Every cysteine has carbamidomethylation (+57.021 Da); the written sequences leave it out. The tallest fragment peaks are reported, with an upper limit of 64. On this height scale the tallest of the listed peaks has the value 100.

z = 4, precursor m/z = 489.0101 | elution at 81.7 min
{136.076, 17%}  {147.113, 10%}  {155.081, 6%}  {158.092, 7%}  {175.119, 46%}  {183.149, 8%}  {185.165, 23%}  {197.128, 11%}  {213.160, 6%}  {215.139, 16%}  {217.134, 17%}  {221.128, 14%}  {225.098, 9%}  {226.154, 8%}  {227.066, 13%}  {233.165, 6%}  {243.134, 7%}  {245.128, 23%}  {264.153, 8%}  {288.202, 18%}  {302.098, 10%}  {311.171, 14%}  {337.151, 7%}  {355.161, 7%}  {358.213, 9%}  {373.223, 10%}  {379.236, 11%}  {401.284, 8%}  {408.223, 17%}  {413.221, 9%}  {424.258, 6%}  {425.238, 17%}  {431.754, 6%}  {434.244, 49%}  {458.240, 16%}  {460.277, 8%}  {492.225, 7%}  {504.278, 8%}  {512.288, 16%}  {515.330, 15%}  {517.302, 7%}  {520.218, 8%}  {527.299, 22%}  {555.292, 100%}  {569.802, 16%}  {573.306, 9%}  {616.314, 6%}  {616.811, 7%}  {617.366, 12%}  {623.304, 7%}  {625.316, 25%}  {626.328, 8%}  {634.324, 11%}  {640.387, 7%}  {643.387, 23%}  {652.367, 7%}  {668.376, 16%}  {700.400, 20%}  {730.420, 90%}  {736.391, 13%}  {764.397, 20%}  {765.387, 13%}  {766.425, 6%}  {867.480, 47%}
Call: EAKPFIEDGVHSQNLIR
How sure: very high, 99%
Elemental formula: C86H137N25O27; Monoisotopic mass: 1952.0116 Da; Mass error: -0.1 ppm; Matched intensity: 66%; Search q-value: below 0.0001; Order not fixed by the main ion series: E1-P4, G9-V10
Marked peaks:
158.092,y1-NH3
175.119,y1
215.139,internal IE-CO
217.134,internal PF-CO
225.098,internal HS
226.154,internal KP
243.134,internal IE
245.128,internal PF
288.202,y2
302.098,internal EDG
311.171,b3-H2O
358.213,internal PFI
373.223,internal KPF
401.284,y3
408.223,b7²⁺
425.238,y7-H2O²⁺
434.244,y7²⁺
512.288,y9²⁺
515.330,y4
555.292,b5-H2O
569.802,y10²⁺
573.306,b5
625.316,y11-H2O²⁺
634.324,y11²⁺
643.387,y5
668.376,b6-H2O
730.420,y6
764.397,y13²⁺
867.480,y7

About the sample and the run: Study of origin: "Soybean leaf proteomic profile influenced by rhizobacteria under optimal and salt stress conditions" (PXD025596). The sample was sourced from Glycine max. Soybean seeds were inoculated with the rhizobacteria Rhizobium sp. SL42, Hydrogenophaga sp. SL48, or both, with or without Bradyrhizobium japonicum, and grown under optimal or 150 mM NaCl conditions. Leaf proteomes were compared between inoculated and control plants to study growth promotion and salt stress responses. Sample conditions: material: leaf; setting: growth chamber, vermiculite; time: 28 days after planting. The proteins were cleaved with trypsin. These spectra were measured on Q Exactive HF.